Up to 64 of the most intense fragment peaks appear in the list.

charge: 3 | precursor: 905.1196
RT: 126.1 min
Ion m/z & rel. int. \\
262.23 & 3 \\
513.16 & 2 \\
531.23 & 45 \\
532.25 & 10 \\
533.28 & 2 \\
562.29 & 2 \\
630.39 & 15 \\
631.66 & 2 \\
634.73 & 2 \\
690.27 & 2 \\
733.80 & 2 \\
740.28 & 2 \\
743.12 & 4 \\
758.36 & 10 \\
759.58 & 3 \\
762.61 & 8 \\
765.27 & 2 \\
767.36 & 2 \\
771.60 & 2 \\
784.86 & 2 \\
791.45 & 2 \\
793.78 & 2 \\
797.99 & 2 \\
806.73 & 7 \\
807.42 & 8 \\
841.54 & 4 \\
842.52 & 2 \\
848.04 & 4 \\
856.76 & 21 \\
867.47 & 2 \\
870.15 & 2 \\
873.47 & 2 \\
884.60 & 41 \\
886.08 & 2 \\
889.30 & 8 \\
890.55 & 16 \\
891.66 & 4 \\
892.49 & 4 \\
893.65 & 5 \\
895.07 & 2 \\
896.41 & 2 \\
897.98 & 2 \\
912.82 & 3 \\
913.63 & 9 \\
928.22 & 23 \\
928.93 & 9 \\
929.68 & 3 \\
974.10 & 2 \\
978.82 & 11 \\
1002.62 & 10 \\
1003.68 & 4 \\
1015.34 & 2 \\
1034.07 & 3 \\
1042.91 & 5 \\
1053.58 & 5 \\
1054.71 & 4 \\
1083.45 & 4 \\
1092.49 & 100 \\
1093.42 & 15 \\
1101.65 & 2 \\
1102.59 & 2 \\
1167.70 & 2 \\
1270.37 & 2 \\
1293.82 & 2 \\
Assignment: [TMT6plex]-NFAGATVYNTDTGAVLMQVPGDSR
Reliability: secure
Modified residues: a TMT 6/10/11-plex tag on the N-terminus | Chemical formula: C114[13C]4H186N31[15N]O39S | Neutral mass: 2712.337 Da | Order not fixed by the main ion series: N1-A3, G4-A5, N9-T12, G13-V15, P20-D22, S23-R24
Marked peaks: 1092.49 is b19 2+, 531.23 is y5, 856.76 is b15 2+, 890.55 is b7, 630.39 is y6, 978.82 is b17 2+, 758.36 is y7, 1002.62 is y9, 532.25 is y5 13C, 762.61 is b13-H2O 2+, 889.30 is y8, 1053.58 is b8, 891.66 is b7 13C, 1003.68 is y9 13C, 743.12 is b12 2+, 1054.71 is b8 13C, 262.23 is y2, 797.99 is b14-H2O 2+, 562.29 is b3, 791.45 is b6, 873.47 is b7-NH3, 690.27 is b5

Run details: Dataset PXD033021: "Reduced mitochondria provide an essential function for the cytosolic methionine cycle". Taxon: Paratrimastix pyriformis. The sample: material: cells; tmt channels: differential centrifugation subcellular fractions (LOPIT). Enzyme used for proteolysis: trypsin. MS/MS on Orbitrap Fusion, fragmentation by CID. MS2 resolution: low (0.5 m/z tolerance).